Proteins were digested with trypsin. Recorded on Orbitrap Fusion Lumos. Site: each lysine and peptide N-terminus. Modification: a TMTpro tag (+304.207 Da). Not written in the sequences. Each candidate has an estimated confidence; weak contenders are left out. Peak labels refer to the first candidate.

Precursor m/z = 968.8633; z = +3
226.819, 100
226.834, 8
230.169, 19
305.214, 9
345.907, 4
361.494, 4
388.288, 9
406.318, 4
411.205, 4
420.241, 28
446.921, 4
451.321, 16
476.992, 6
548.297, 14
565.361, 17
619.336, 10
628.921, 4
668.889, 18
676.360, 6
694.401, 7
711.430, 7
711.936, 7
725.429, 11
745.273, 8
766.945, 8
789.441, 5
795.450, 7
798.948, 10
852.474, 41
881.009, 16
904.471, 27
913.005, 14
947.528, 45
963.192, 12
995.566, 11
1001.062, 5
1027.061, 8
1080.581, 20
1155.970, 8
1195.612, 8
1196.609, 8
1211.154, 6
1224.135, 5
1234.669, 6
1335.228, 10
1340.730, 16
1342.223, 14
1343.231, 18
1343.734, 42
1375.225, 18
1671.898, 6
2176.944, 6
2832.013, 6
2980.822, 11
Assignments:
| m/z | ion |
|---|---|
| 305.214 | intact tag |
| 420.241 | b1 |
| 451.321 | y1 |
| 548.297 | b2 |
| 565.361 | y2 |
| 619.336 | b3 |
| 668.889 | b7 2+ |
| 676.360 | b4 |
| 694.401 | y3 |
| 725.429 | b8 2+ |
| 789.441 | b5 |
| 795.450 | y4 |
| 798.948 | b9 2+ |
| 852.474 | y5 |
| 904.471 | b6 |
| 913.005 | b11 2+ |
| 947.528 | precursor-CH4SO 3+ |
| 963.192 | precursor-NH3 3+ |
| 1001.062 | y12 2+ |
| 1027.061 | b13 2+ |
| 1080.581 | y7 |
| 1195.612 | y8 |
| 1196.609 | y8 isotope |
| 1234.669 | y17-NH3 2+ |
Sequence: DQAGIDKIM(ox)IDLDGTENK (prob. 99%)
Chemical formula: C106[13C]21H213N25[15N]6O42S | Explained intensity: 47% | Measured neutral mass: 2903.568 Da